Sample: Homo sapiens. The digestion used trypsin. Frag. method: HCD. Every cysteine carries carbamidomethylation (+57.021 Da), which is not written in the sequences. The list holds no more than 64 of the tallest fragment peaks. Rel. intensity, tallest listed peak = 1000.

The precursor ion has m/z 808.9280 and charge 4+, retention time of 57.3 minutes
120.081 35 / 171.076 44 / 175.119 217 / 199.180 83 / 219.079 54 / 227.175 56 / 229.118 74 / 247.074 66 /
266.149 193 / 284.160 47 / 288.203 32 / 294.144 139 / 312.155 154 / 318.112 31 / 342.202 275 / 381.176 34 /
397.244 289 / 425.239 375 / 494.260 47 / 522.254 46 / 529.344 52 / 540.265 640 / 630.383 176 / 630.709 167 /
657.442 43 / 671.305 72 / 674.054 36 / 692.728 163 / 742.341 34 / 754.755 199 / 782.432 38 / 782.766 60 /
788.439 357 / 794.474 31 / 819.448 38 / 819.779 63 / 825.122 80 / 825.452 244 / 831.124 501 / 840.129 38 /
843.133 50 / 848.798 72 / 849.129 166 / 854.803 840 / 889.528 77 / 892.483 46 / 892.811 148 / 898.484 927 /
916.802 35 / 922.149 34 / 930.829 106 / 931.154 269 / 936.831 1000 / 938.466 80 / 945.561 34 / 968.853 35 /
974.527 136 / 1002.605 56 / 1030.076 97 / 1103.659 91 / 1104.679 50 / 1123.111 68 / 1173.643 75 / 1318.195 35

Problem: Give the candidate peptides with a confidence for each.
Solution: [-17.0265]-QSLLDMAQTWGEFRVVERTITMKQLLR (0.99)

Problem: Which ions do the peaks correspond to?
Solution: 175.119 is y1 | 288.203 is y2 | 529.344 is y4 | 657.442 is y5 | 889.528 is y7 | 1002.605 is y8 | 1103.659 is y9 | 630.383 is y10++ | 945.561 is y15++ | 630.709 is y15+++ | 692.728 is y17+++ | 754.755 is y18+++ | 788.439 is y19+++ | 831.124 is y20+++ | 854.803 is y21+++ | 898.484 is y22+++ | 936.831 is y23+++ | 974.527 is y24+++ | 312.155 is b3 | 425.239 is b4 | 540.265 is b5 | 671.305 is b6 | 742.341 is b7 | 1030.076 is y17-NH3++ | 1123.111 is y18-NH3++ | 1173.643 is y19-NH3++ | 294.144 is b3-H2O | 522.254 is b5-H2O | 171.076 is a2 | 284.160 is a3 | 397.244 is a4 | 199.180 is internal LL-CO | 219.079 is internal DM-CO | 227.175 is internal LL | 229.118 is internal LD | 247.074 is internal DM | 318.112 is internal DMA | 342.202 is internal LLD | 120.081 is imm F